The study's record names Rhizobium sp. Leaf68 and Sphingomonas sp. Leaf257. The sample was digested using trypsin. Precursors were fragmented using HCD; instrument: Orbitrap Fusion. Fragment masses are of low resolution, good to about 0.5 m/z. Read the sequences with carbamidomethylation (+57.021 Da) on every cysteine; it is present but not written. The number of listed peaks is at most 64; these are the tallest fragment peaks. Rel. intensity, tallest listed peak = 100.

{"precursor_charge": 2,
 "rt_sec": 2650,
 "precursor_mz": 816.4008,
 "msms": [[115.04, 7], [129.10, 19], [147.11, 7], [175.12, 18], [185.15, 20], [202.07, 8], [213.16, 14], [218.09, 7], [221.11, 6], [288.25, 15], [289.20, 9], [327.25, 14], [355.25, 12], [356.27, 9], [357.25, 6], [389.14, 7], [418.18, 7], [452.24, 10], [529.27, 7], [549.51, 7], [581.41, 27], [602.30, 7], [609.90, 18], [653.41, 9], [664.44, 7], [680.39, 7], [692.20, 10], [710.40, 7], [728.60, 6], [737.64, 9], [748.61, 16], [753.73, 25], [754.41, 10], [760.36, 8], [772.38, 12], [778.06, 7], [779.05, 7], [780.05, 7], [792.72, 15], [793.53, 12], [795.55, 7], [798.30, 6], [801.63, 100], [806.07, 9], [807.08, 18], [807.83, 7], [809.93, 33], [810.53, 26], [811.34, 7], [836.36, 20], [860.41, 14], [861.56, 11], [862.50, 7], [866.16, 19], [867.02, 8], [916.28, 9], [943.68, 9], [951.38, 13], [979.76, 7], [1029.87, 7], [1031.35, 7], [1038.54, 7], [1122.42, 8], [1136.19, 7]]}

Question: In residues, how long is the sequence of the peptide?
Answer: Its length is 16 residues.

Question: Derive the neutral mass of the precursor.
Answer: 1630.787 Da [(m/z − 1.00728) × 2].

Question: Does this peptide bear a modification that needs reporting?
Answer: Yes. Modification entry: oxidation on M10.

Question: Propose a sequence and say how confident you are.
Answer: LVNSGPLDGM[+15.9949]DVEAAK
Conf.: 99%

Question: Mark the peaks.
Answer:
y1	147.11
y2	218.09
y4	418.18
y8	836.36
y9	951.38
y11^2	581.41
y12^2	609.90
y14^2	710.40
b2	213.16
b3	327.25
y1-18	129.10
b7-17	664.44
a2	185.15
a7 or y13^2	653.41